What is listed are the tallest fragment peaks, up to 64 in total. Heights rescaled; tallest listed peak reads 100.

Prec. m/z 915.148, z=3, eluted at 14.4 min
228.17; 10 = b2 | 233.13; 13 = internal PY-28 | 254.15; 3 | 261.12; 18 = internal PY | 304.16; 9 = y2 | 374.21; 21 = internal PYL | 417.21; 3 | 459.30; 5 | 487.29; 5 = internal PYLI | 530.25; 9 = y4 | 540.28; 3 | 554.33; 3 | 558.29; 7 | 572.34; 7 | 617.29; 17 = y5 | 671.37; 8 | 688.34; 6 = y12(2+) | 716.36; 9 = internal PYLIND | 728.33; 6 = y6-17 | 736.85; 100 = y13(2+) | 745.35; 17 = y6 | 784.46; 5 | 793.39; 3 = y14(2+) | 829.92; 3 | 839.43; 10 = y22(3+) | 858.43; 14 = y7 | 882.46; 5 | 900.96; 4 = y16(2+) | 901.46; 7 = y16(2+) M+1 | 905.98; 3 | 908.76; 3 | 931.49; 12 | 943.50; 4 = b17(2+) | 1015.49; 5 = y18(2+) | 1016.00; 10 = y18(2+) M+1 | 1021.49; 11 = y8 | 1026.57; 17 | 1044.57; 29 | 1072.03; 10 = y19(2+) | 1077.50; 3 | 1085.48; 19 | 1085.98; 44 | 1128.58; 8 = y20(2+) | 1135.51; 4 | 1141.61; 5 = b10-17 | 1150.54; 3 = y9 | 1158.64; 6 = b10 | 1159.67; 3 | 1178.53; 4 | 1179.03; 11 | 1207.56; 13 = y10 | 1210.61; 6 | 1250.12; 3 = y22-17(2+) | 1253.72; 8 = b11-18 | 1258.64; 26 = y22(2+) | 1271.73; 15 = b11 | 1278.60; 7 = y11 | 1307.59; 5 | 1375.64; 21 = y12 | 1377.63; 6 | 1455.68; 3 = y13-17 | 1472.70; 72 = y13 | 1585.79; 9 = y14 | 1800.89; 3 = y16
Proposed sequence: VKPYLINDSKLPPAGEYLQSPEER [0.99]
PTMs: none | Monoisotopic mass: 2742.4228 Da | Share of listed intensity explained: 70% | Cleavages seen: 17 of 23 | Stretches of unproven order: V1-K2, P3-Y4, N7-D8, S9-K10, P21-E22, E23-R24

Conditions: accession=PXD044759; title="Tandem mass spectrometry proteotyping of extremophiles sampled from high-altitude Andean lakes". Sample conditions: organism: unclassified Chromatiaceae bacterium; strain: isolate SS13; material: cells. Cleaved with trypsin. These spectra were measured on Q Exactive HF.